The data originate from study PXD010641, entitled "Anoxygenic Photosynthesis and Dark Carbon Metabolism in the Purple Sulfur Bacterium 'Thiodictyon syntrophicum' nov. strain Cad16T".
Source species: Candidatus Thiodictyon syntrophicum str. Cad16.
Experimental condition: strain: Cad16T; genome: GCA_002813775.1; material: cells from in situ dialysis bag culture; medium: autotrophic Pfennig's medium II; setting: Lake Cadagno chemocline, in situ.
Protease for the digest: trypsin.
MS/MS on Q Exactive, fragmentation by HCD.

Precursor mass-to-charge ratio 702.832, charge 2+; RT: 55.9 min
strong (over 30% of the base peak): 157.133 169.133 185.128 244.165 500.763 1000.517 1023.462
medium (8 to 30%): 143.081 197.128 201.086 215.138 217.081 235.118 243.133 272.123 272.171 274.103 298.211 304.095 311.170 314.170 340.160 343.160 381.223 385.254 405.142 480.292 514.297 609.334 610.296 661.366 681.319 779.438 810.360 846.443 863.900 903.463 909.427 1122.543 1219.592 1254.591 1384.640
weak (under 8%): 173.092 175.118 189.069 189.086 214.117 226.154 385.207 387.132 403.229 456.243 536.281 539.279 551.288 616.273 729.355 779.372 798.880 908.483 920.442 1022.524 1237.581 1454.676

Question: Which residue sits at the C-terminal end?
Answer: R, arginine.

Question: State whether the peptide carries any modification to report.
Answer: No reportable modification.

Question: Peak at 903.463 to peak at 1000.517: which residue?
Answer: The gap equals 97.054 and corresponds to proline (P), which has a residue mass of 97.053.

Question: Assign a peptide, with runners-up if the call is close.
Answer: MGDTPGGQFEIPR (prob. 0.99)

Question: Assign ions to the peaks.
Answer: 175.118 [y1] | 272.171 [y2] | 385.254 [y3] | 514.297 [y4] | 661.366 [y5] | 846.443 [y7] | 903.463 [y8] | 1000.517 [y9] | 500.763 [y9^2] | 551.288 [y10^2] | 189.069 [b2] | 304.095 [b3] | 405.142 [b4] | 387.132 [b4-H2O] | 274.103 [int. GDT] | 340.160 [int. PGGQ] | 616.273 [int. PGGQFE]
Likely also present: AIPVNVEYDVER (2+), giving 185.128 [b2] | 403.229 [y3] | 681.319 [y5] | 810.360 [y6] | 909.427 [y7] | 1122.543 [y9] | 1219.592 [y10]